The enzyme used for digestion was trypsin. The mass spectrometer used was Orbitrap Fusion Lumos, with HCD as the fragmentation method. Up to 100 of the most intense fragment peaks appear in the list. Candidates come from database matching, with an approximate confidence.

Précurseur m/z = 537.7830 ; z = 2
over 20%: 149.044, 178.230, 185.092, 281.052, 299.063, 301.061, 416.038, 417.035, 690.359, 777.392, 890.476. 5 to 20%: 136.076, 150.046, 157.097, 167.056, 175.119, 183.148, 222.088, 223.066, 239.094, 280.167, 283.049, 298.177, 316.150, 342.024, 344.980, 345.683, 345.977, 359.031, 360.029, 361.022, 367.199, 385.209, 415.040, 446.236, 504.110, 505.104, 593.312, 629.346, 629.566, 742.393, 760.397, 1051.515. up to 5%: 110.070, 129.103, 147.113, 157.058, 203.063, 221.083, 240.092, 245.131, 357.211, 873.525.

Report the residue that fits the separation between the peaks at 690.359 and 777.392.
The match is serine (S): gap 87.033, residue mass 87.032.

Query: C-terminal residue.
It is arginine (R).

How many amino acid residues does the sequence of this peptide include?
Residues: 10.

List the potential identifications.
SPLSPFVGDR [99%]

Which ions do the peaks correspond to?
a2+ at 157.097; y1+ at 175.119; b2+ at 185.092; b3-H2O+ at 280.167; b3+ at 298.177; y6++ at 345.683; b4-H2O+ at 367.199; b4+ at 385.209; y4+ at 446.236; y5+ at 593.312; y6+ at 690.359; y7+ at 777.392; y8+ at 890.476